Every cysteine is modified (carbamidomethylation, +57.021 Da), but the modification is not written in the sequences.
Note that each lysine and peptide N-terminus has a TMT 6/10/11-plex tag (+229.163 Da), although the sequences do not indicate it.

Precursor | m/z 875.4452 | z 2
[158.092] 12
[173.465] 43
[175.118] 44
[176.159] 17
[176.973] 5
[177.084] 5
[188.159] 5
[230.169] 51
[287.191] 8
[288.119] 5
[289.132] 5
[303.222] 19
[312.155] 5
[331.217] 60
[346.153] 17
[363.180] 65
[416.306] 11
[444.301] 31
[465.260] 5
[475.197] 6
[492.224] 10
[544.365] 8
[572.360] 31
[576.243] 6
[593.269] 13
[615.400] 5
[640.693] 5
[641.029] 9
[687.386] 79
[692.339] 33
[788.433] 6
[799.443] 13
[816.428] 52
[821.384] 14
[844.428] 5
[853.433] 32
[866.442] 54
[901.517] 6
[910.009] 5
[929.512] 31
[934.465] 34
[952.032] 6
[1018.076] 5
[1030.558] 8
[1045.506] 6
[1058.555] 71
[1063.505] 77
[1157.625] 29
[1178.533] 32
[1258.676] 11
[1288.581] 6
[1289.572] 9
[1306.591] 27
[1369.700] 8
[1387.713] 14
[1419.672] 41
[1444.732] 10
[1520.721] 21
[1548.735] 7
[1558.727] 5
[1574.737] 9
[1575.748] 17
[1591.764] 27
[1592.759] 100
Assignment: TLQDELEVTEGMR
Confidence in the match: 99%
PTMs: only the fixed ones
Molecular formula: C70[13C]4H125N18[15N]O27S
Calculated monoisotopic mass: 1748.8818 Da
Error: -3.4 ppm
Assigned peaks:
[158.092] 12 (y1-NH3)
[173.465] 43 (none)
[175.118] 44 (y1)
[176.159] 17 (none)
[176.973] 5 (none)
[177.084] 5 (none)
[188.159] 5 (none)
[230.169] 51 (whole tag)
[287.191] 8 (none)
[288.119] 5 (internal-TEG)
[289.132] 5 (y2-NH3)
[303.222] 19 (a1)
[312.155] 5 (none)
[331.217] 60 (b1)
[346.153] 17 (y3-NH3)
[363.180] 65 (y3)
[416.306] 11 (a2)
[444.301] 31 (b2)
[465.260] 5 (none)
[475.197] 6 (y4-NH3)
[492.224] 10 (y4)
[544.365] 8 (a3)
[572.360] 31 (b3)
[576.243] 6 (y5-NH3)
[593.269] 13 (y5)
[615.400] 5 (none)
[640.693] 5 (none)
[641.029] 9 (none)
[687.386] 79 (b4)
[692.339] 33 (y6)
[788.433] 6 (a5)
[799.443] 13 (none)
[816.428] 52 (b5)
[821.384] 14 (y7)
[844.428] 5 (none)
[853.433] 32 (none)
[866.442] 54 (precursor-H2O++)
[901.517] 6 (a6)
[910.009] 5 (none)
[929.512] 31 (b6)
[934.465] 34 (y8)
[952.032] 6 (none)
[1018.076] 5 (none)
[1030.558] 8 (a7)
[1045.506] 6 (none)
[1058.555] 71 (b7)
[1063.505] 77 (y9)
[1157.625] 29 (b8)
[1178.533] 32 (y10)
[1258.676] 11 (b9)
[1288.581] 6 (y11-H2O)
[1289.572] 9 (y11-NH3)
[1306.591] 27 (y11)
[1369.700] 8 (b10-H2O)
[1387.713] 14 (b10)
[1419.672] 41 (y12)
[1444.732] 10 (b11)
[1520.721] 21 (none)
[1548.735] 7 (none)
[1558.727] 5 (none)
[1574.737] 9 (none)
[1575.748] 17 (none)
[1591.764] 27 (none)
[1592.759] 100 (none)

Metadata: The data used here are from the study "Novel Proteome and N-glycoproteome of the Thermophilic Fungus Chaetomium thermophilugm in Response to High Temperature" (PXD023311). The sample was obtained from Thermochaetoides thermophila. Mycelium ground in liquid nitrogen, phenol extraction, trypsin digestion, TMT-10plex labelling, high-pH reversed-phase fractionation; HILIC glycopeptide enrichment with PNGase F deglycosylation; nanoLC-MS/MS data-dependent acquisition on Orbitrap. Recorded for this sample: strain: CGMCC 3.17990; material: mycelium; medium: CCM medium; time: 3 days growth; temperature: 30, 50 and 55 °C mixed in one TMT set; fraction: 1. The peptides come from proteins digested with trypsin. The fragmentation method was HCD, and the measurements were made on Q Exactive Plus.